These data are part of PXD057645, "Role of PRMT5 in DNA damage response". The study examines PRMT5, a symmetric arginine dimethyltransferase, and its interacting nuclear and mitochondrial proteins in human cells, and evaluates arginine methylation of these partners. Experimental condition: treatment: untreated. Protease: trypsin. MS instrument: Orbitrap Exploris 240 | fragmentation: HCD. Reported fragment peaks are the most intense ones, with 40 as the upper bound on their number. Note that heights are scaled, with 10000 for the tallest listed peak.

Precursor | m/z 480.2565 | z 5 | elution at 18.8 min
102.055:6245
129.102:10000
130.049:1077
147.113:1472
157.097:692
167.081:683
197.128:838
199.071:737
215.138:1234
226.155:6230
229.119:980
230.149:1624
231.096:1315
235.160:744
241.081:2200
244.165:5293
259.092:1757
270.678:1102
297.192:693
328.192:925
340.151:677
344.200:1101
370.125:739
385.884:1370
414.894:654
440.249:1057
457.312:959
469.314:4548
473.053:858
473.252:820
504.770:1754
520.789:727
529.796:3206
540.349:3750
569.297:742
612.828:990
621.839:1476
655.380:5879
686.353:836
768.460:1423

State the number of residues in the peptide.
Its length is 21 residues.

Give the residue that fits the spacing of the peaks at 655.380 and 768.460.
A residue mass of 113.084, that of leucine or isoleucine (L/I), matches the observed gap of 113.080.

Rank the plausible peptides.
TKKVTKNEEPSEEEIDAPKPK
Reliability: confident, 99%

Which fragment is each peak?
129.102,y1-H2O
102.055,Imm-E
226.155,y2-H2O
655.380,y6
244.165,y2
469.314,y4
540.349,y5
529.796,b9(2+)
241.081,int(EE-H2O)
259.092,int(EE)
504.770,y9-H2O(2+)
230.149,b2
621.839,b11(2+)
147.113,y1
768.460,y7
385.884,b10(3+)
231.096,int(EE-CO)
270.678,y5(2+)
440.249,y8-H2O(2+)
612.828,b11-H2O(2+)
229.119,int(ID)
457.312,b4
328.192,y6(2+)
686.353,b12(2+)
235.160,y4(2+)
569.297,y10-H2O(2+)
520.789,b9-H2O(2+)
297.192,int(APK)
414.894,b11(3+)

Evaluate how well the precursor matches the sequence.
Theoretical m/z 480.2560; mass error +1.1 ppm.